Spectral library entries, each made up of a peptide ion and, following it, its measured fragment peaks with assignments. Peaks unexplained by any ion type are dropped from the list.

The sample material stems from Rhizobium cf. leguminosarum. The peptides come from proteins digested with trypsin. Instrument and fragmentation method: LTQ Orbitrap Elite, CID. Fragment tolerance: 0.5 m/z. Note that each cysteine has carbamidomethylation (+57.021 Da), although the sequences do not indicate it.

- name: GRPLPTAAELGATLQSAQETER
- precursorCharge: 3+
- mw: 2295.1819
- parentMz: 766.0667
peak_mz|abundance|Ion
303.8|9|y2
405.0|28|y3
405.9|7|y3+i
503.7|10|b10^2
532.1|11|b11^2
534.0|42|y4
535.0|14|y4+i
567.7|13|b12^2
618.2|38|b13^2
662.1|39|y5
663.2|13|y5+i
665.8|45|b14-18^2
674.8|35|b14^2
702.2|7|y13^2
729.7|22|b15-18^2
733.2|39|y6
734.2|22|y6+i
739.1|100|b15^2
782.7|25|b16^2
802.3|9|y15^2
818.2|35|b17^2
820.2|71|y7
821.2|28|y7+i
882.3|49|b18^2
893.3|10|b9
930.2|8|y8-18
946.9|40|b19^2
948.2|57|y8
949.2|36|y8+i
997.5|35|b20^2
1006.4|11|b10
1061.7|24|b21^2
1134.5|7|b12
1162.4|10|y10
1163.5|7|y10+i
1235.5|14|b13
1290.4|9|y12
1348.6|7|b14
END
Match confidence: almost certain

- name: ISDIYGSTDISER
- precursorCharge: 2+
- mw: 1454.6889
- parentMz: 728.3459
peak_mz|abundance|Ion
297.9|8|b3-18
315.9|19|b3
391.0|21|y3
392.0|7|y3+i
401.1|21|a4
429.1|16|b4
430.1|5|b4+i
504.1|10|y4
505.1|4|y4+i
514.1|5|y9^2
564.1|16|a5
592.2|27|b5
593.1|8|b5+i
619.2|11|y5
620.1|4|y5+i
649.2|9|b6
650.2|4|b6+i
719.2|20|parent-18^2
807.3|22|y7
808.2|8|y7+i
819.3|2|b8-18
837.3|4|b8
846.3|5|y8-18
864.3|100|y8
865.2|57|y8+i
952.3|7|b9
953.1|3|b9+i
1009.4|6|y9-18
1027.4|98|y9
1028.4|64|y9+i
1047.3|3|b10-18
1065.4|10|b10
1066.4|6|b10+i
1140.4|7|y10
1141.4|6|y10+i
1255.4|5|y11
1342.5|2|y12
1343.5|2|y12+i
END
Match confidence: highly likely